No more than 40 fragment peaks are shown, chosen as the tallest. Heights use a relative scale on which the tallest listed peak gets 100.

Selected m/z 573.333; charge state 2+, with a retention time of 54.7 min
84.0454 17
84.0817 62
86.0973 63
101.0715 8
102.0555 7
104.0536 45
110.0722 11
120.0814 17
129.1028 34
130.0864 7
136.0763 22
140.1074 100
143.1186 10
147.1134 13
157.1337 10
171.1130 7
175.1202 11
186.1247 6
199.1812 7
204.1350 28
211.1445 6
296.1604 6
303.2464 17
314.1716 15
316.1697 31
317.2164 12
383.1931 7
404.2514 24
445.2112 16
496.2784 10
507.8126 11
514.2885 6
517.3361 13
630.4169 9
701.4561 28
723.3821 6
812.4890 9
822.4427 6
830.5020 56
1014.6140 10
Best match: MK(+56.03)EALLSIGK (confidence 0.90)
Modified residues: propionylation on K2 | Calculated mass: 1144.6526 Da | Matched intensity: 69% | Bonds covered: 9 of 9 | Residues whose order the peaks leave open: none
Ions assigned:
84.0454 17 imm. E-H2O
84.0817 62 imm. K-NH3
86.0973 63 imm. L/I
101.0715 8 n/a
102.0555 7 imm. E
104.0536 45 imm. M
110.0722 11 n/a
120.0814 17 n/a
129.1028 34 y_1-H2O
130.0864 7 y_1-NH3
136.0763 22 n/a
140.1074 100 n/a
143.1186 10 IG-CO internal
147.1134 13 y_1
157.1337 10 n/a
171.1130 7 IG internal
175.1202 11 n/a
186.1247 6 y_2-H2O
199.1812 7 n/a
204.1350 28 y_2
211.1445 6 n/a
296.1604 6 K(+56.03)E-H2O internal
303.2464 17 n/a
314.1716 15 K(+56.03)E internal
316.1697 31 b_2
317.2164 12 y_3
383.1931 7 n/a
404.2514 24 y_4
445.2112 16 b_3
496.2784 10 n/a
507.8126 11 y_9++
514.2885 6 n/a
517.3361 13 y_5
630.4169 9 y_6
701.4561 28 y_7
723.3821 6 n/a
812.4890 9 y_8-H2O
822.4427 6 n/a
830.5020 56 y_8
1014.6140 10 y_9

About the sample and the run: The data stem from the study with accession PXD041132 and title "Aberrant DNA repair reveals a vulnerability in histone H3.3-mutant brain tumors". Species: Homo sapiens. Recorded for this sample: strain: U2OS; material: cells (histone gel bands from total extract). The digesting enzyme was trypsin. The spectra come from Q Exactive HF, and fragmentation was by HCD.